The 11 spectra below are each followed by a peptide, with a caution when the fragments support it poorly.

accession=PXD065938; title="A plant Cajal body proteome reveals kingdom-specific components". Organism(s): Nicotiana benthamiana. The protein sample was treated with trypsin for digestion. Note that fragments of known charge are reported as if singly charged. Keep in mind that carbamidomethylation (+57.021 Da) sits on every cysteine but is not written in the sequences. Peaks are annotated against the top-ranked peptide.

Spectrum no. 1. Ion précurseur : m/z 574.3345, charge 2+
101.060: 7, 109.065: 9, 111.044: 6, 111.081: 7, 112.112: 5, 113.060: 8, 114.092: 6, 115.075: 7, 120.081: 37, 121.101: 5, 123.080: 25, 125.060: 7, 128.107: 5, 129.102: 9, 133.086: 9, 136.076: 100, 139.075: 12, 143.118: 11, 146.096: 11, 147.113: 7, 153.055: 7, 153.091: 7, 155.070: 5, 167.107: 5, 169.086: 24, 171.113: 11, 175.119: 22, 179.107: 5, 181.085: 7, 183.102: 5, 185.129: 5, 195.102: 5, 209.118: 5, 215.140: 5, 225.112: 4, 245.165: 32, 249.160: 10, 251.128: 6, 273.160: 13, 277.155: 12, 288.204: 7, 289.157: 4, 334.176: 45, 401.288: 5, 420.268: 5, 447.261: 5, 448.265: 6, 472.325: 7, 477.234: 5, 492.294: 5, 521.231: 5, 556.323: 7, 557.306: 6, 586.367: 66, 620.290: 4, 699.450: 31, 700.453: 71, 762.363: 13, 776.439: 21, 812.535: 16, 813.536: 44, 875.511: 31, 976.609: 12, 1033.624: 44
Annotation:
mz,ion
175.119,y1
288.204,y2
492.294,y4
776.439,y7
875.511,y8
273.160,b2
557.306,b5
245.165,a2
120.081,F immonium
Suggested sequence: [+26.0157]-VFVNAVGFLR
Reliability: 70%
Not ruled out: something else, 30%

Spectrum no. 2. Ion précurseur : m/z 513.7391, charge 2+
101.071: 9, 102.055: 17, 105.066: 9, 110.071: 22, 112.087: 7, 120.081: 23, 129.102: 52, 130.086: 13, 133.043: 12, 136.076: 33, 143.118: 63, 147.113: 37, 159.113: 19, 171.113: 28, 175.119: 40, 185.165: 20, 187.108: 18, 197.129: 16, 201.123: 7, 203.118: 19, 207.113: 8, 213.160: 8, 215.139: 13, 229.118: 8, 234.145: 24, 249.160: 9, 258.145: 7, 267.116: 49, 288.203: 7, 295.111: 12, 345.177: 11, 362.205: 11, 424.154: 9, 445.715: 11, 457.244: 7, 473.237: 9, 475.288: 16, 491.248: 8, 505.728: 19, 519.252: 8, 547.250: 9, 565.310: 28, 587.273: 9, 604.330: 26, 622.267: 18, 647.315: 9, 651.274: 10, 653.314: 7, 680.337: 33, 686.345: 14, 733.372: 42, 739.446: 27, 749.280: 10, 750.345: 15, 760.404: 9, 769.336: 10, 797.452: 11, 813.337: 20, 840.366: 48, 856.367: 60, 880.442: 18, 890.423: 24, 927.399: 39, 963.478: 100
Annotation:
mz,ion
147.113,y1
622.267,y6
769.336,y7
856.367,y8
171.113,b2
258.145,b3
129.102,y1-H2O
130.086,y1-NH3
143.118,a2
120.081,F immonium
Suggested sequence: AVSFSDASDK
Reliability: 60%
Not ruled out: something else, 40%

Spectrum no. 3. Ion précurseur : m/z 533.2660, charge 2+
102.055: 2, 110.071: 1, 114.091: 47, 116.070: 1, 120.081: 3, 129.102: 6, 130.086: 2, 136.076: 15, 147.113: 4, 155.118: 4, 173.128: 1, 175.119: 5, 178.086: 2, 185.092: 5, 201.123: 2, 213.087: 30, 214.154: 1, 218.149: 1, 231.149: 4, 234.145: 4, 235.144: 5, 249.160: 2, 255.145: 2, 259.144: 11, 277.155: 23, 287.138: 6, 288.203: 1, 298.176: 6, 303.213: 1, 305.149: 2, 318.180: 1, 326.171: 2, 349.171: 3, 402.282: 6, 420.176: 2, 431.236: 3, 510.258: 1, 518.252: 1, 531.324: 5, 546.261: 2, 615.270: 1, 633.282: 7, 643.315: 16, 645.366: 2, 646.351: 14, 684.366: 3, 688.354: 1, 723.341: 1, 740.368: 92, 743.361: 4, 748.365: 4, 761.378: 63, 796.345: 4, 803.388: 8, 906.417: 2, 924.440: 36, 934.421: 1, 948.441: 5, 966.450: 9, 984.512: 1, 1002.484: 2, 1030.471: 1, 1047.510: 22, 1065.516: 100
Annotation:
mz,ion
147.113,y1
303.213,y2
402.282,y3
531.324,y4
646.351,y5
761.378,y6
924.440,y7
305.149,b2
420.176,b3
129.102,y1-H2O
130.086,y1-NH3
743.361,y6-H2O
287.138,b2-H2O
114.091,a1
277.155,a2
1065.516,prec
102.055,E immonium
136.076,Y immonium
Suggested sequence: [+42.0106]-VYDDEVRK
Reliability: 55%
Not ruled out: something else, 45%

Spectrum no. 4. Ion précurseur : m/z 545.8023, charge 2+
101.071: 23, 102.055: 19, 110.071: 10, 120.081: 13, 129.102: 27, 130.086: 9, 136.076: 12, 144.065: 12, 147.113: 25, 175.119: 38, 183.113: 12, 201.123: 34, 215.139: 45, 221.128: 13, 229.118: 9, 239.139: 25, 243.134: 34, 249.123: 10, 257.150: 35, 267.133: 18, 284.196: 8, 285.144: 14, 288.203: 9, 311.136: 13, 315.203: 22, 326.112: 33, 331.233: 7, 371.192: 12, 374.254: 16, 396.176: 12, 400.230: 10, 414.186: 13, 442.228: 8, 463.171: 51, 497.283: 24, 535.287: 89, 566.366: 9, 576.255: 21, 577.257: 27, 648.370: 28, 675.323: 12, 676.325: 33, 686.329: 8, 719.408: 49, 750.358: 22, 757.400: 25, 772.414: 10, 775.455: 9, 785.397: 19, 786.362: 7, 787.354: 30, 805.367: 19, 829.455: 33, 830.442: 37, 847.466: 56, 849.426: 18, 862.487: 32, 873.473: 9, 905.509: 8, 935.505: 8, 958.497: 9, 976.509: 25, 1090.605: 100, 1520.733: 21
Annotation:
mz,ion
147.113,y1
535.287,y5
648.370,y6
719.408,y7
847.466,y8
976.509,y9
243.134,b2
371.192,b3
442.228,b4
129.102,y1-H2O
130.086,y1-NH3
829.455,y8-H2O
830.442,y8-NH3
958.497,y9-H2O
215.139,a2
101.071,Q immonium
102.055,E immonium
120.081,F immonium
Suggested sequence: IEQALPSGFK picked at isotope +1
Reliability: 99%
Not ruled out: none in contention
Matched intensity: 37%
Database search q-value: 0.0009

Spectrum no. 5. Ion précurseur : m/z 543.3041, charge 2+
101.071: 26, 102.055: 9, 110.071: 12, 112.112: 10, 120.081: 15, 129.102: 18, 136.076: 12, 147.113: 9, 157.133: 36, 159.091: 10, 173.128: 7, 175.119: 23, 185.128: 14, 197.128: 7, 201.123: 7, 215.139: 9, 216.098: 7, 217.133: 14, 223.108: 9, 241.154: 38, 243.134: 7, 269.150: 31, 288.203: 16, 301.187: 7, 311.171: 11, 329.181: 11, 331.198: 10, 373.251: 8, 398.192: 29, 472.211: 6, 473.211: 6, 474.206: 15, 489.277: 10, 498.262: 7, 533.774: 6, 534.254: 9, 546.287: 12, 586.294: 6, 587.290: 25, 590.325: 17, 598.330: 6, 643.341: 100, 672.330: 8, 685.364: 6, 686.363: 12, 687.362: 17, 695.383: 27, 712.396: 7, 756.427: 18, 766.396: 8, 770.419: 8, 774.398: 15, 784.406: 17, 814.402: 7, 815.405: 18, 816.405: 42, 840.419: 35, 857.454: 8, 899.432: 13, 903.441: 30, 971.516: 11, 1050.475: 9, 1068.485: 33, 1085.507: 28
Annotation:
mz,ion
175.119,y1
546.287,y4
643.341,y5
756.427,y6
971.516,y8
201.123,b2
329.181,b3
311.171,b3-H2O
173.128,a2
301.187,a3
101.071,Q immonium
102.055,E immonium
Suggested sequence: LSQLPLEER picked at isotope +1
Reliability: 99%
Not ruled out: none in contention
Matched intensity: 24%
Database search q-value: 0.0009

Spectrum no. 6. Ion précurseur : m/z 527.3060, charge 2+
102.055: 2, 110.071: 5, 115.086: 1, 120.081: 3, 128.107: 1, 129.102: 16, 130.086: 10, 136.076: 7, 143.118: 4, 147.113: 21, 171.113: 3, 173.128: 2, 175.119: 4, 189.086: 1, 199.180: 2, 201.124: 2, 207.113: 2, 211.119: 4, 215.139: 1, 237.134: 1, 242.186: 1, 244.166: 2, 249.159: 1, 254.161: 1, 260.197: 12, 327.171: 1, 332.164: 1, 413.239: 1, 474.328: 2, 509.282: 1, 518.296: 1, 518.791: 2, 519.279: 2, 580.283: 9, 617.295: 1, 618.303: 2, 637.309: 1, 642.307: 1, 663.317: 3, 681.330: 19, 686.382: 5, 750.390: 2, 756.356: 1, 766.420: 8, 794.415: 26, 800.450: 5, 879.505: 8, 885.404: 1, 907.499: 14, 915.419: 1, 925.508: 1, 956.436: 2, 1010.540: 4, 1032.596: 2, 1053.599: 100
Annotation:
mz,ion
147.113,y1
260.197,y2
474.328,y4
800.450,y7
254.161,b2
580.283,b5
681.330,b6
794.415,b7
907.499,b8
129.102,y1-H2O
130.086,y1-NH3
242.186,y2-H2O
237.134,b2-NH3
663.317,b6-H2O
332.164,b6-H2O^2
766.420,a7
879.505,a8
518.296,prec-H2O^2
518.791,prec-NH3^2
1053.599,prec
Suggested sequence: [+26.0157]-ARPNDTILK
Reliability: 85%
Not ruled out: something else, 15%
Matched intensity: 77%
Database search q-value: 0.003

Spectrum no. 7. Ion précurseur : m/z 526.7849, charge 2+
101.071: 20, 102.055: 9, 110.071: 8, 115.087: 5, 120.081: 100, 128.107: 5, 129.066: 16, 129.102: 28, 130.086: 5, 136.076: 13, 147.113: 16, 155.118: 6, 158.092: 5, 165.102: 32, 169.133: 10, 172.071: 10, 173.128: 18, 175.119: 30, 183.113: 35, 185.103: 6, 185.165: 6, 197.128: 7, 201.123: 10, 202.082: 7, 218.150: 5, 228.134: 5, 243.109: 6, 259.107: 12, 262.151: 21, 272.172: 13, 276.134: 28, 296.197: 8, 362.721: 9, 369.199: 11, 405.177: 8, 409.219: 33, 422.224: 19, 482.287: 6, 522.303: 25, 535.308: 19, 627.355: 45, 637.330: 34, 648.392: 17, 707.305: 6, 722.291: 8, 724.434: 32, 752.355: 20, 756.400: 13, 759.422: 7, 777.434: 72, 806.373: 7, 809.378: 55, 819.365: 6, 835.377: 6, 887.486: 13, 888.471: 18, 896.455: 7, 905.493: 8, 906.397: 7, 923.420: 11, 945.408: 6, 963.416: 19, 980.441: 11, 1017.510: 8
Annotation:
mz,ion
147.113,y1
422.224,y4
535.308,y5
648.392,y6
777.434,y7
905.493,y8
276.134,b2
405.177,b3
129.102,y1-H2O
130.086,y1-NH3
759.422,y7-H2O
887.486,y8-H2O
888.471,y8-NH3
259.107,b2-NH3
101.071,Q immonium
102.055,E immonium
120.081,F immonium
Suggested sequence: FQEIISSTK
Reliability: 99%
Not ruled out: none in contention
Matched intensity: 37%
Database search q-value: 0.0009
Termini: one end was not made by the enzyme

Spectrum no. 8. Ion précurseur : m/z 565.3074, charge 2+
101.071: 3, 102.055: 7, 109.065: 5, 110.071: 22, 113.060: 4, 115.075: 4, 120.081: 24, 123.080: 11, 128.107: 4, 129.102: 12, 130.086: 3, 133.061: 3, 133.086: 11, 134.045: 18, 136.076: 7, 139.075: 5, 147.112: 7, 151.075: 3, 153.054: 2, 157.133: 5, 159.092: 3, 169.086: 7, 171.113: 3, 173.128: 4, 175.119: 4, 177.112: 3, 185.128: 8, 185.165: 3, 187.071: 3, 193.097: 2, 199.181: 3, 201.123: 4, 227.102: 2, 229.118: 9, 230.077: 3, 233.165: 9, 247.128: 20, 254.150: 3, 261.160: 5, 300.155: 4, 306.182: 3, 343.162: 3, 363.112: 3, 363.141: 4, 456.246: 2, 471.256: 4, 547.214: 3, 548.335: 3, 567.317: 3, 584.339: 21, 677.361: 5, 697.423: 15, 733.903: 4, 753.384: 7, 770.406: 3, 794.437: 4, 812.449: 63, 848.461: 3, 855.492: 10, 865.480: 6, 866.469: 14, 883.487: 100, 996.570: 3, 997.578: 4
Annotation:
mz,ion
134.045,y1
247.128,y2
471.256,b4
584.339,b5
697.423,b6
812.449,b7
883.487,b8
996.570,b9
229.118,y2-H2O
300.155,y3-H2O
567.317,b5-NH3
794.437,b7-H2O
865.480,b8-H2O
855.492,a8
157.133,internal AL-CO
185.128,internal AL
187.071,internal DA
230.077,internal ND
343.162,internal LND
456.246,internal LNDL
997.578,b9 M+1
Suggested sequence: KLNDLLDALD
Reliability: 99%
Not ruled out: none in contention
Matched intensity: 56%
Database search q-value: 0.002
Termini: one end was not made by the enzyme

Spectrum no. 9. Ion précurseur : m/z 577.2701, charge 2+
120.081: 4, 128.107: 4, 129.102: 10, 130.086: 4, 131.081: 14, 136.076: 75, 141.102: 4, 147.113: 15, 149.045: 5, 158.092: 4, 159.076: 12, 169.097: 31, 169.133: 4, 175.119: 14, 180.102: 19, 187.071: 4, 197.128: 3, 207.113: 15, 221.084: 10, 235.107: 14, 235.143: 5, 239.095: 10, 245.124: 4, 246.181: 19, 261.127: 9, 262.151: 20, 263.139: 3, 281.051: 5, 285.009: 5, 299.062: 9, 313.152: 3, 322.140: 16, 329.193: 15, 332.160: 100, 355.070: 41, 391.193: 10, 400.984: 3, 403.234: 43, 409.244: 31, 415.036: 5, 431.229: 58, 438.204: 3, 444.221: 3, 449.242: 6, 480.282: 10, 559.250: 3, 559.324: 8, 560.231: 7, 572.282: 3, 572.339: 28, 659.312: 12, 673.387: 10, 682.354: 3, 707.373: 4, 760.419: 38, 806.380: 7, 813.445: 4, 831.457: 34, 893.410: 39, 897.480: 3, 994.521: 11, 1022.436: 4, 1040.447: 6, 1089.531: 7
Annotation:
mz,ion
175.119,y1
329.193,y3
444.221,y4
572.282,y5
659.312,y6
806.380,y7
893.410,y8
1040.447,y9
261.127,b2
158.092,y1-NH3
438.204,y8-H2O^2
1022.436,y9-H2O
197.128,b2-CH4SO
431.229,b4-CH4SO
120.081,F immonium
Suggested sequence: IM[+15.9949]SFSQN[+0.9840]GPR
Reliability: 90%
Not ruled out: none in contention
Matched intensity: 20%
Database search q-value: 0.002

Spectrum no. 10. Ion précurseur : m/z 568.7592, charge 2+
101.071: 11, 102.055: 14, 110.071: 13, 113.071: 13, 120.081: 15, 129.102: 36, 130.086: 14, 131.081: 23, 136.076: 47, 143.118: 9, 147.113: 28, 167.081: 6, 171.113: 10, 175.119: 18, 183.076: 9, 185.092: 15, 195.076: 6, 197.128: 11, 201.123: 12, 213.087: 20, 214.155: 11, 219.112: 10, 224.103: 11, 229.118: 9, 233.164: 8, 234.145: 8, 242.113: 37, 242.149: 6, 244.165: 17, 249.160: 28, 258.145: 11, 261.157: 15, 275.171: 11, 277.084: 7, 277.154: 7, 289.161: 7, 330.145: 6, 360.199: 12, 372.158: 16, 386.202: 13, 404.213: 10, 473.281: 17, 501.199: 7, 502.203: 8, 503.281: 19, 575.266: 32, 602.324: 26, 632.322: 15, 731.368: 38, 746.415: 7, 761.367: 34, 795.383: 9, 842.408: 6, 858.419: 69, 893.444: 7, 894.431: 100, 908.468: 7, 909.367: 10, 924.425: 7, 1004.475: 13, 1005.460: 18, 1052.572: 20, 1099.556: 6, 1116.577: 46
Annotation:
mz,ion
147.113,y1
261.157,y2
503.281,y4
632.322,y5
761.367,y6
924.425,y7
213.087,b2
129.102,y1-H2O
130.086,y1-NH3
195.076,b2-H2O
185.092,a2
102.055,E immonium
136.076,Y immonium
Suggested sequence: [+26.0157]-EGYEELENK
Reliability: 80%
Not ruled out: something else, 20%

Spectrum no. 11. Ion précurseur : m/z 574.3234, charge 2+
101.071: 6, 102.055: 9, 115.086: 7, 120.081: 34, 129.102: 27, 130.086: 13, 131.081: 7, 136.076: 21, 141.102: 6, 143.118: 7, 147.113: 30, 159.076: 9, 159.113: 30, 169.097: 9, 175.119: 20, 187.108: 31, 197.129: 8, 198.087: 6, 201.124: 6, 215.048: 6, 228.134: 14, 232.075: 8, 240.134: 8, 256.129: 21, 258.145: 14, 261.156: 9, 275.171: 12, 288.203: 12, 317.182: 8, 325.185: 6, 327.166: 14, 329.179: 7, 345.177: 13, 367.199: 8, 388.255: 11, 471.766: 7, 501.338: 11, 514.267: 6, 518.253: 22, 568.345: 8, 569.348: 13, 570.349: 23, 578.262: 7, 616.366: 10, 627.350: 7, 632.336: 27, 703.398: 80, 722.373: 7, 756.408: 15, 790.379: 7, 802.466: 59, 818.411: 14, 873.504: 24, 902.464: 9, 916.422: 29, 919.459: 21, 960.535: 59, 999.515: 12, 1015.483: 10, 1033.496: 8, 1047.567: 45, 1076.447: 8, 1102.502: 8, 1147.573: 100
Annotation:
mz,ion
147.113,y1
275.171,y2
388.255,y3
501.338,y4
616.366,y5
703.398,y6
802.466,y7
873.504,y8
960.535,y9
1047.567,y10
187.108,b2
345.177,b4
129.102,y1-H2O
130.086,y1-NH3
258.145,y2-NH3
471.766,y9-H2O^2
169.097,b2-H2O
256.129,b3-H2O
327.166,b4-H2O
159.113,a2
317.182,a4
131.081,internal SA-CO
159.076,internal SA
101.071,Q immonium
Suggested sequence: VSSAVSDILQK picked at isotope +1
Reliability: 99%
Not ruled out: none in contention
Matched intensity: 49%
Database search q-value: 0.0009